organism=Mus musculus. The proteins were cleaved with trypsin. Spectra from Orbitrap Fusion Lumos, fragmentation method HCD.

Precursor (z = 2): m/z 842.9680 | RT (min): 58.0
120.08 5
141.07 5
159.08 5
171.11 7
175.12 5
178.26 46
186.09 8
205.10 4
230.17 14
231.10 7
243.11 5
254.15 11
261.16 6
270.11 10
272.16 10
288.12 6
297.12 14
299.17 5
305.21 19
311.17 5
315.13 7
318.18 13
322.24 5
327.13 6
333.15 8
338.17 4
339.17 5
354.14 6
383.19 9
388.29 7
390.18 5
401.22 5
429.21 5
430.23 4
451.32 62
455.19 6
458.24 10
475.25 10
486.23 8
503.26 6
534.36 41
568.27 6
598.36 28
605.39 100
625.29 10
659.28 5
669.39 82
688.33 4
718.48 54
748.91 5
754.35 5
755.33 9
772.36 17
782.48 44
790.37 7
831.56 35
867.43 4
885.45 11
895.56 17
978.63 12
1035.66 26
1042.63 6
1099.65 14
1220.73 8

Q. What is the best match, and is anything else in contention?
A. IGTEGQGFLIAM[Oxidation]K[TMTpro]
Confidence: 0.99

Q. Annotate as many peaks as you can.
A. 451.32 is y1; 598.36 is y2; 669.39 is y3; 782.48 is y4; 895.56 is y5; 1042.63 is y6; 1099.65 is y7; 171.11 is b2; 272.16 is b3; 790.37 is b8; 534.36 is y2-CH4SO; 605.39 is y3-CH4SO; 718.48 is y4-CH4SO; 831.56 is y5-CH4SO; 978.63 is y6-CH4SO; 1035.66 is y7-CH4SO; 1220.73 is y9-CH4SO; 748.91 is y11-H2O²⁺; 254.15 is b3-H2O; 383.19 is b4-H2O; 568.27 is b6-H2O; 625.29 is b7-H2O; 772.36 is b8-H2O; 885.45 is b9-H2O; 243.11 is GQG internal; 270.11 is GTE-H2O internal; 288.12 is GTE internal; 297.12 is EGQ-H2O internal; 315.13 is EGQ internal; 318.18 is GFL internal; 333.15 is QGF internal; 390.18 is GQGF internal; 120.08 is imm F; 305.21 is intact tag

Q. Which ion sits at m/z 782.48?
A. The m/z 782.48 peak is y4, meaning the last 4 residues (IAMK), charge 1+.